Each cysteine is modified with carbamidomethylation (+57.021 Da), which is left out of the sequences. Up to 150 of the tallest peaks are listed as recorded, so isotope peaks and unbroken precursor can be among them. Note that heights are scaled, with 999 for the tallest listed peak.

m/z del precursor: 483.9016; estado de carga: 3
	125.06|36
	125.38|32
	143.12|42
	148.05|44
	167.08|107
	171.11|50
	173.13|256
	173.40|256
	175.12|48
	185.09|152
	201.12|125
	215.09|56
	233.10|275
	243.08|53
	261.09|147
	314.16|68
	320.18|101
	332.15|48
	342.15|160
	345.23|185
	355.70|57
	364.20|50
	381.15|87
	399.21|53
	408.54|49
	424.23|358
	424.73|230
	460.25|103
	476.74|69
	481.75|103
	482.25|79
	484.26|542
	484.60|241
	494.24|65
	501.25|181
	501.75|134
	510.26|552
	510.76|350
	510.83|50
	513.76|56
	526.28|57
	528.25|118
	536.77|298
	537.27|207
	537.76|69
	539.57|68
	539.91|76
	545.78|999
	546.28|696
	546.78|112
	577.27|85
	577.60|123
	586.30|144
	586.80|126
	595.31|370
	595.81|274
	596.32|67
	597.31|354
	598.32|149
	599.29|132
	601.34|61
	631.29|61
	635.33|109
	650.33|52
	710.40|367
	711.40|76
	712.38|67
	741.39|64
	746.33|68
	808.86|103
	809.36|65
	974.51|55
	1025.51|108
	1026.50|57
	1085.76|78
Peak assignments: {"175.12": "y1 +R", "345.23": "y3 +IG", "460.25": "y4 +D", "597.31": "y5 +H", "710.40": "y6 +L", "355.70": "y6^2+", "424.23": "y7^2+ +H", "481.75": "y8^2+ +N[Deamidated]", "510.26": "y9^2+ +G", "545.78": "y10^2+ +A", "595.31": "y11^2+ +V", "261.09": "b2 +EM", "501.25": "y9-18^2+", "536.77": "y10-18^2+", "586.30": "y11-18^2+", "243.08": "b2-18", "342.15": "b3-18", "233.10": "a2", "143.12": "int(VA-28)", "171.11": "int(VA)", "381.15": "int(AGN[Deamidated]H)", "424.73": "y7^2+ isotope", "482.25": "y8^2+ isotope", "501.75": "y9-18^2+ isotope", "510.76": "y9^2+ isotope", "537.27": "y10-18^2+ isotope", "546.28": "y10^2+ isotope", "546.78": "y10^2+ 2nd isotope", "586.80": "y11-18^2+ isotope", "595.81": "y11^2+ isotope", "596.32": "y11^2+ 2nd isotope", "598.32": "y5 isotope", "711.40": "y6 isotope"}
Best candidate: EMVAGN[Deamidated]HLHDIGR
How sure: firm
Theoretical neutral mass: 1448.6830 Da
Mass error: -0.1 ppm
Matched intensity: 64%
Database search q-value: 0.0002
Neutral mass: 1448.683 Da
Order not shown by the fragments: E1-M2, I11-G12

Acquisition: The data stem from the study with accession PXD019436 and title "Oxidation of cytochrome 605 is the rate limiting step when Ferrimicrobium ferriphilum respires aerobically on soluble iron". Biological source: Ferrimicrobium acidiphilum DSM 19497. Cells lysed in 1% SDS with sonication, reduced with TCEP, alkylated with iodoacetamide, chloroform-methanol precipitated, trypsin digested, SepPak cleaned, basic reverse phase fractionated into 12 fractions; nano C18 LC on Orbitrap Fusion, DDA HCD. The sample: run type: fraction series; strain: DSM 19497; material: cells; fraction: basic reverse phase fraction 05. Protease for the digest: trypsin. Recorded with HCD fragmentation (instrument: Orbitrap Fusion).